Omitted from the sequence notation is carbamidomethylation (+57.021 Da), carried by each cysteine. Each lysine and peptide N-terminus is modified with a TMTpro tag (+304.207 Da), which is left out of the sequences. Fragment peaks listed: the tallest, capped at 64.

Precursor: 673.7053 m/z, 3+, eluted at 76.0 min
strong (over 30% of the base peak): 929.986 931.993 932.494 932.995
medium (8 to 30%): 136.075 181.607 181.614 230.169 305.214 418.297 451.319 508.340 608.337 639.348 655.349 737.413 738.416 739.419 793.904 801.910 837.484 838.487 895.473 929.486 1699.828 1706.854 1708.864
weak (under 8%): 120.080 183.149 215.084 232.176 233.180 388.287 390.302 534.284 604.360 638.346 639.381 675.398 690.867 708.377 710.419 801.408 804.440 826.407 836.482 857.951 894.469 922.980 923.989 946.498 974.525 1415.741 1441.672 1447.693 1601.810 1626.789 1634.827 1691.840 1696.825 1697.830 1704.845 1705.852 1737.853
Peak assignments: cleaved tag 305.214 | a1 390.302 | b1 418.297 | y1 451.319 | y2 508.340 | b3 604.360 | y9^2+ 608.337 | y3 639.381 | b4 675.398 | y11^2+ 708.377 | y4 710.419 | y13^2+ 801.408 | y13^2+ isotope 801.910 | b5 804.440 | y6 974.525 | y11 1415.741 | y13 1601.810
Sequence: IGEAEAAVIEAMGK and a sodium ion in place of a proton (+21.982 Da), position not fixed by the fragments
Assignment confidence: 40%
Precursor neutral mass: 2018.094 Da

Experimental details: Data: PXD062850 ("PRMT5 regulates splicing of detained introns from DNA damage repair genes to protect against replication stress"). In terms of species, the sample is from Homo sapiens. Experimental condition: material: Merkel cell carcinoma cells. Proteins were cut into peptides with trypsin. Measured on Orbitrap Eclipse (HCD).